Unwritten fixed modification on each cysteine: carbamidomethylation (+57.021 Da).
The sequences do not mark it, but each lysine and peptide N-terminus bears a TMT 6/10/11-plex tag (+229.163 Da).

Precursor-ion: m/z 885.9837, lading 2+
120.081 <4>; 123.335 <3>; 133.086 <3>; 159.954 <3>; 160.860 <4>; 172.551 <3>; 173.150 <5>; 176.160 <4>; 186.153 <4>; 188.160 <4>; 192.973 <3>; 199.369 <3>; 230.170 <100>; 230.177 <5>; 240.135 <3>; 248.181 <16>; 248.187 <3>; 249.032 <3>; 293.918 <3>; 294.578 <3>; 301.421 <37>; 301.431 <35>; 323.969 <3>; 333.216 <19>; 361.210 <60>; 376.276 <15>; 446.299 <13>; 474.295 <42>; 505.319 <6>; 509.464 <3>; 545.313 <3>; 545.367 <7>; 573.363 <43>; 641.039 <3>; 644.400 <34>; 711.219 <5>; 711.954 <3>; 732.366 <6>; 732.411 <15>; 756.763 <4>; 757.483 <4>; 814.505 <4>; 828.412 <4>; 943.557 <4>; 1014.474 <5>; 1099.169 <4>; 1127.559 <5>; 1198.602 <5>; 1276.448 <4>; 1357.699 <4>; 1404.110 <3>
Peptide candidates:
  MLVALGECYEK (99%)
Modifications: only the fixed ones
Formula: C73[13C]8H133N15[15N]2O22S2
Precursor mass error: +3.8 ppm
Share of listed intensity explained: 64%
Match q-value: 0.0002
Source protein: Cell division cycle protein 23 homolog (Cdc23, Q8BGZ4)
Organism: Mus musculus
Residues whose order the peaks leave open: C8-Y9
Ion assignments: tag ion (230.170) | a1 (333.216) | b1 (361.210) | y1 (376.276) | a2 (446.299) | b2 (474.295) | y2 (505.319) | a3 (545.367) | b3 (573.363) | b4 (644.400) | b5 (757.483) | b6 (814.505) | y4 (828.412) | b7 (943.557) | y6 (1014.474) | y7 (1127.559) | y8 (1198.602)

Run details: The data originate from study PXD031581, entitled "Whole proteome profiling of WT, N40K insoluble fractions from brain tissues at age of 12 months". Taxonomy: Mus musculus. Protease for the digest: trypsin. Instrument used: Q Exactive HF. Fragmentation used: HCD.